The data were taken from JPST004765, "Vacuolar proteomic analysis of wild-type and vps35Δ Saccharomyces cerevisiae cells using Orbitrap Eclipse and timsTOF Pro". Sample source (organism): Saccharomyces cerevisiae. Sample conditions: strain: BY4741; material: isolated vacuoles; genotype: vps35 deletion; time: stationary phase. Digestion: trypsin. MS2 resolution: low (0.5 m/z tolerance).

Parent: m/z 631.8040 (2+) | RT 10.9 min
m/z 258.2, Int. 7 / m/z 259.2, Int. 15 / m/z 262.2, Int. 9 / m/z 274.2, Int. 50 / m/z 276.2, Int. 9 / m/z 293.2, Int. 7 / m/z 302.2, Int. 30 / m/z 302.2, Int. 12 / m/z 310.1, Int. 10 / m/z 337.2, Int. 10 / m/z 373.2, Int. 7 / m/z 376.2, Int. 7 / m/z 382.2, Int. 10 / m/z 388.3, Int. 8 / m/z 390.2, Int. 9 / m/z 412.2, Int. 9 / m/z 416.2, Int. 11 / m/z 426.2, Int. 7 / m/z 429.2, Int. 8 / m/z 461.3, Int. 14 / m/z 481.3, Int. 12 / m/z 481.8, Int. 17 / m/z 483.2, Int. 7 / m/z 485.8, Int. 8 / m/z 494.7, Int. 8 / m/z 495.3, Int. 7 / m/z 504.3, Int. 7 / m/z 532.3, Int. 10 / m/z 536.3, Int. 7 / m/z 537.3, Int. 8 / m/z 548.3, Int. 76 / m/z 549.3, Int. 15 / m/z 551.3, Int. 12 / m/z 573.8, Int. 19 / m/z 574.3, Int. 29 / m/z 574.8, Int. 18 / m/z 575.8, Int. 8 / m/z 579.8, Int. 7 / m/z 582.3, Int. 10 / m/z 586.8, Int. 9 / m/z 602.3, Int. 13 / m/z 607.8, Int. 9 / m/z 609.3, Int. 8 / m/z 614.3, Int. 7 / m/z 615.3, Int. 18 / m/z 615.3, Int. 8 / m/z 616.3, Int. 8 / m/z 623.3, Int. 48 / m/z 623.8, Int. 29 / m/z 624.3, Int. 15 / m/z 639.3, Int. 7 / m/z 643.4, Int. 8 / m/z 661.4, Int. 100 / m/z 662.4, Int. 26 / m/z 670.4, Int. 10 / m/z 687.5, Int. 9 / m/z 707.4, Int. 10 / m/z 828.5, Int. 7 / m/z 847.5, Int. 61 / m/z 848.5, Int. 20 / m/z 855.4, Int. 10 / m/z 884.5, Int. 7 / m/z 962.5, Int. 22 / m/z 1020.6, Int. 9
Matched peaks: y2-18 = 258.2, y2-17 = 259.2, a2 = 274.2, y2 = 276.2, b2 = 302.2, y3-17 = 373.2, a3 = 388.3, y3 = 390.2, b3 = 416.2, y4 = 461.3, y8^2 = 481.3, y5 = 548.3, y5 iso1 = 549.3, a4 or y9^2 = 574.3, b4 = 602.3, y6-18 = 643.4, y6 = 661.4, y6 iso1 = 662.4, y7 = 847.5, y7 iso1 = 848.5, b7-18 = 855.4
Suggested sequence: DWNK[Carboxymethyl]ISANEK - 75%
Neutral mass: 1261.593 Da